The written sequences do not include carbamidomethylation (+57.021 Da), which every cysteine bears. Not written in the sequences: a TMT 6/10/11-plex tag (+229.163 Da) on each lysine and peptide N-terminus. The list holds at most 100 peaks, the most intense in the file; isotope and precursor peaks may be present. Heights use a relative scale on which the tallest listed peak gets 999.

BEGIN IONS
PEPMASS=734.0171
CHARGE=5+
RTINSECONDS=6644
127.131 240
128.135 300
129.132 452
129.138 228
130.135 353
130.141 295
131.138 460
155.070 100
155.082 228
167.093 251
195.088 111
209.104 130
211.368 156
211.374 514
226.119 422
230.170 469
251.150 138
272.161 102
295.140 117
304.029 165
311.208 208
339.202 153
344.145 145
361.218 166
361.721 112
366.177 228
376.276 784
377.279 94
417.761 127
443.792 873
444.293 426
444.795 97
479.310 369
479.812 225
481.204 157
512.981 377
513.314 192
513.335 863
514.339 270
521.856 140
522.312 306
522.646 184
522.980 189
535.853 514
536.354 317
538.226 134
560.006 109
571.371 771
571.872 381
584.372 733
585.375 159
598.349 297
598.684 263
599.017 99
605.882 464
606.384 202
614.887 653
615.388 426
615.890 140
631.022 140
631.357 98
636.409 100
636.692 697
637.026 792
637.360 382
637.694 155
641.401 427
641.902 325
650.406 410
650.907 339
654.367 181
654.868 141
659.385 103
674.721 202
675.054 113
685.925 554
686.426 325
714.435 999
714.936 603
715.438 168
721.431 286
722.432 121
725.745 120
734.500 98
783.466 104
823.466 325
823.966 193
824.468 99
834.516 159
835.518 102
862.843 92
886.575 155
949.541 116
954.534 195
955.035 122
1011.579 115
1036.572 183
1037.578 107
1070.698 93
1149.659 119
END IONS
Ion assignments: 376.28 y1+ +K | 513.34 y2+ +H | 584.37 y3+ +A | 721.43 y4+ +H | 361.22 y4++ | 834.52 y5+ +L | 417.76 y5++ | 949.54 y6+ +D | 1036.57 y7+ +S | 1149.66 y8+ +L | 654.37 y10++ +SA | 823.47 y14++ | 886.58 b4+ | 443.79 b4++ | 479.31 b5++ +A | 1070.70 b6+ +L | 535.85 b6++ | 571.37 b7++ +A | 614.89 b8++ +S | 650.41 b9++ +A | 685.93 b10++ +A | 714.44 b11++ +G | 522.31 b12+++ +H | 560.01 b13+++ +L | 598.35 b14+++ +D | 954.53 b15++ +D | 636.69 b15+++ | 725.75 b18+++ +LPG | 605.88 b8-H2O++ | 641.40 b9-H2O++ | 155.08 internal-PG | 167.09 internal-GH-CO | 195.09 internal-GH | 209.10 internal-HA | 226.12 internal-PGA | 251.15 internal-HL | 272.16 internal-LAS | 339.20 internal-LPGA | 344.15 internal-LDD | 366.18 internal-HLD | 481.20 internal-HLDD | 230.17 intact tag | 127.13 tag reporter | 128.14 tag reporter | 129.13 tag reporter | 129.14 tag reporter | 130.14 tag reporter | 130.14 tag reporter | 131.14 tag reporter | 361.72 y4++ isotope | 377.28 y1+ isotope | 444.29 b4++ isotope | 444.80 b4++ 2nd isotope | 479.81 b5++ isotope | 514.34 y2+ isotope | 522.65 b12+++ isotope | 522.98 b12+++ 2nd isotope | 536.35 b6++ isotope | 571.87 b7++ isotope | 585.38 y3+ isotope | 598.68 b14+++ isotope | 599.02 b14+++ 2nd isotope | 606.38 b8-H2O++ isotope | 615.39 b8++ isotope | 615.89 b8++ 2nd isotope | 637.03 b15+++ isotope | 637.36 b15+++ 2nd isotope | 637.69 b15+++ 3rd isotope | 641.90 b9-H2O++ isotope | 650.91 b9++ isotope | 654.87 y10++ isotope | 686.43 b10++ isotope | 714.94 b11++ isotope | 715.44 b11++ 2nd isotope | 722.43 y4+ isotope | 823.97 y14++ isotope | 824.47 y14++ 2nd isotope | 835.52 y5+ isotope | 955.04 b15++ isotope | 1037.58 y7+ isotope
Top hit: KIADALASAAGHLDDLPGALSALSDLHAHK
Match probability: 99%
Elemental formula: C154[13C]12H272N41[15N]3O48 | Precursor error: -0.5 ppm | Cleavages seen: 23 of 29 | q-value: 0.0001 | Taxon: Mus musculus | Precursor neutral mass: 3665.049 Da | Stretches of unproven order: K1-D4, P17-G18, A19-L20, S21-A22

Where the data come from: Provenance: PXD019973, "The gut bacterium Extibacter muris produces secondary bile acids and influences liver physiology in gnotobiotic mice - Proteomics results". The origin of the sample is Mus musculus. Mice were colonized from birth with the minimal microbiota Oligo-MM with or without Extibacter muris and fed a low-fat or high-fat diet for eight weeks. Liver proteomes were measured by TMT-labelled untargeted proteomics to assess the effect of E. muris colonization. The digest was prepared with trypsin. Which instrument? Q Exactive HF.